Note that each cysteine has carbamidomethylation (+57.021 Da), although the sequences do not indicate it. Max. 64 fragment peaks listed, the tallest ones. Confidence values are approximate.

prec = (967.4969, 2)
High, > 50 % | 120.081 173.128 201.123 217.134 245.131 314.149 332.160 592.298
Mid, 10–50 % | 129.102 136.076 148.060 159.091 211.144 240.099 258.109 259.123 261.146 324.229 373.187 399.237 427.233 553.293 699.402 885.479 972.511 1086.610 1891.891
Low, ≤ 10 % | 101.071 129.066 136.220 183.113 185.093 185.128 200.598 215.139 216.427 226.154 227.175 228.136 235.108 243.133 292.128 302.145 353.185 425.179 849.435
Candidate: KPSSVSLWSLEQPFSIE
Confidence: 90%
Also possible: none found
Molecular formula: C89H136N20O28 | Theoretical neutral mass: 1932.9833 Da | Mass error: -2.1 ppm | Intensity explained: 44% | Cleavages seen: 7 of 16 | Observed mass: 1932.979 Da
Peaks accounted for:
mz,ion
148.060,y1 +E
261.146,y2 +I
592.298,y5 +PFS
226.154,b2 +KP
699.402,b7
885.479,b8 +W
972.511,b9 +S
243.133,y2-H2O
314.149,internal-PFS-H2O
332.160,internal-PFS
373.187,internal-QPF
101.071,immonium Q
120.081,immonium F
159.091,immonium W

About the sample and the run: The sample was taken from Mus musculus. Proteins were cut into peptides with trypsin. Measured on Q Exactive HF.